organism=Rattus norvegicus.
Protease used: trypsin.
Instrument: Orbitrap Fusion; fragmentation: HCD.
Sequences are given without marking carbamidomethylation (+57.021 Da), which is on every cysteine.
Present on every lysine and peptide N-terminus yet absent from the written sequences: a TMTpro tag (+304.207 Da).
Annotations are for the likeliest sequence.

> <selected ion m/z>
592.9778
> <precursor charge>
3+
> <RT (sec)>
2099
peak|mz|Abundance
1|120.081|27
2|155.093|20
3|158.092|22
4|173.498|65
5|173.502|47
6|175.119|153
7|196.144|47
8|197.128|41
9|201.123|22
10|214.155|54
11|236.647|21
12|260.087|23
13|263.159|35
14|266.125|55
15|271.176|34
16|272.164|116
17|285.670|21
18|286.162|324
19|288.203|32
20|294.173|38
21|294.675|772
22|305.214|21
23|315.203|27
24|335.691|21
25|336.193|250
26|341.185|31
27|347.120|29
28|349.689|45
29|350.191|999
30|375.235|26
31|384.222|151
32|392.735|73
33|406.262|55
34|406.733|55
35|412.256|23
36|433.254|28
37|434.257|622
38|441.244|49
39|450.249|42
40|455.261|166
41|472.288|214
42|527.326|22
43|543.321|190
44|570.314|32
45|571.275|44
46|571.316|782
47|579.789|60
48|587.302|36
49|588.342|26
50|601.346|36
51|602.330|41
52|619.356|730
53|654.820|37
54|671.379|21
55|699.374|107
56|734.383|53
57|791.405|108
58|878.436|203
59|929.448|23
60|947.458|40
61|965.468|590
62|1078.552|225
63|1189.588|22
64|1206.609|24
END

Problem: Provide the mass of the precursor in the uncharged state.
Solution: Take the m/z, subtract 1.00728, multiply what remains by 3, and you get 1775.912 Da.

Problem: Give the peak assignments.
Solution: [(175.119, "y1 +R"), (288.203, "y2 +L"), (375.235, "y3 +S"), (472.288, "y4 +P"), (236.647, "y4(2+)"), (619.356, "y5 +F"), (734.383, "y6 +D"), (791.405, "y7 +G"), (878.436, "y8 +S"), (965.468, "y9 +S"), (1078.552, "y10 +I"), (1206.609, "y11 +Q"), (434.257, "b1 +E"), (571.316, "b2 +H"), (286.162, "b2(2+)"), (699.374, "b3 +Q"), (350.191, "b3(2+)"), (406.733, "b4(2+) +I"), (450.249, "b5(2+) +S"), (579.789, "b8(2+) +SGD"), (158.092, "y1-17"), (271.176, "y2-17"), (455.261, "y4-17"), (601.346, "y5-18"), (602.330, "y5-17"), (947.458, "y9-18"), (1189.588, "y11-17"), (341.185, "b3-18(2+)"), (441.244, "b5-18(2+)"), (571.275, "b8-17(2+)"), (406.262, "a1"), (543.321, "a2"), (671.379, "a3"), (587.302, "prec-17(3+)"), (201.123, "IS internal"), (260.087, "SGD internal"), (266.125, "HQ internal"), (347.120, "SSGD internal"), (120.081, "imm(F)"), (305.214, "cleaved tag")]

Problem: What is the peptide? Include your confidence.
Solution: EHQISSGDFPSLR - 99%

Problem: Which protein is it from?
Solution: EH domain-containing protein 1 (Ehd1, Q641Z6), residues 345 to 357.